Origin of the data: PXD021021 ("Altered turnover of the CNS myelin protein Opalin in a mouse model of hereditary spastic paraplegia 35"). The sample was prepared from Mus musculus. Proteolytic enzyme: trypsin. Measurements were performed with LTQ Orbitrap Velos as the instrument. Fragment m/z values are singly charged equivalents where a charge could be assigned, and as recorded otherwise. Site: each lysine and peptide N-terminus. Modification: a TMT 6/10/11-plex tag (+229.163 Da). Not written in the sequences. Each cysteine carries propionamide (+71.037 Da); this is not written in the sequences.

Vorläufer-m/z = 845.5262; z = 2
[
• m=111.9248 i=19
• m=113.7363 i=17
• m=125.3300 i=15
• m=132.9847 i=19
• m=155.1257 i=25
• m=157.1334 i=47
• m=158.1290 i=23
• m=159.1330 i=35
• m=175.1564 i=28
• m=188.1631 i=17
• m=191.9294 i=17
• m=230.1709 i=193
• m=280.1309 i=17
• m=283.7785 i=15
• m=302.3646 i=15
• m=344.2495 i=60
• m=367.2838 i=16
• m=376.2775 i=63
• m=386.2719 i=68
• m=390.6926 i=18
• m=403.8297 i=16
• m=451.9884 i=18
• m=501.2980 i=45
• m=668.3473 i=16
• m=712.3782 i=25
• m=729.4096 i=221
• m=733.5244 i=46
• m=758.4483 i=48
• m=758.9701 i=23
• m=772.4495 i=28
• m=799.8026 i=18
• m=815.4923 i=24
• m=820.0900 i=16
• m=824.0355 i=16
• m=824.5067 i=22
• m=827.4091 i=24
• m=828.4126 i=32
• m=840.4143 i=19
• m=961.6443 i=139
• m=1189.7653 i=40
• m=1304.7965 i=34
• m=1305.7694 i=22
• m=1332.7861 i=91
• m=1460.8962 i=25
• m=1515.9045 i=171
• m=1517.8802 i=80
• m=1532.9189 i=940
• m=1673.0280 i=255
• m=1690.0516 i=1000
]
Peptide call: RDLDDLKK
P(correct): 98%
Runners-up: -
Modifications: only the fixed ones; Chemical formula: C66[13C]12H135N16[15N]3O21; Error: -0.9 ppm; Taxon: Mus musculus; Neutral mass: 1689.038 Da; Order taken from the database: L3-D4, D5-L6
Peak identities: 1690.0516 [prec], 729.4096 [b4], 230.1709 [whole tag], 961.6443 [y4], 386.2719 [b1], 376.2775 [y1], 733.5244 [y2], 501.2980 [b2], 1189.7653 [y6], 1304.7965 [y7], 712.3782 [b4-NH3], 827.4091 [b5-NH3]